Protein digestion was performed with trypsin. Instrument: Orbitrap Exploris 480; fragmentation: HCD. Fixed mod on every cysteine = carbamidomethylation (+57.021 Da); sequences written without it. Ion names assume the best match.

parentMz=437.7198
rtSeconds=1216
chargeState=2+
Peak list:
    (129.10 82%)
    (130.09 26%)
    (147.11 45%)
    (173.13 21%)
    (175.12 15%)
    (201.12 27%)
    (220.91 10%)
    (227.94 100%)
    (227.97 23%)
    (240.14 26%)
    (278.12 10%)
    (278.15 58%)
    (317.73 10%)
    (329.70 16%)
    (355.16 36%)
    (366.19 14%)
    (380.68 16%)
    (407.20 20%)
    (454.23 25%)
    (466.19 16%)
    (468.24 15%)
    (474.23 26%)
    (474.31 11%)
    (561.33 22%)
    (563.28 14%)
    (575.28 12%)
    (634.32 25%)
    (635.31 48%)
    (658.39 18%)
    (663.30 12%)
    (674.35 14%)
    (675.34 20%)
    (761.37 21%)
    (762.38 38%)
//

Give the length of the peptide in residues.
Its length is 7 residues.

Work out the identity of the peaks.
| m/z | ion |
|---|---|
| 129.10 | y1-H2O |
| 130.09 | y1-NH3 |
| 147.11 | y1 |
| 240.14 | b2 |
| 278.15 | y2 |
| 355.16 | b3 |
| 407.20 | y3 |
| 468.24 | b4 |
| 635.31 | y5 |

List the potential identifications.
{"[Gln->pyro-Glu]-QKDLEMK": 0.99}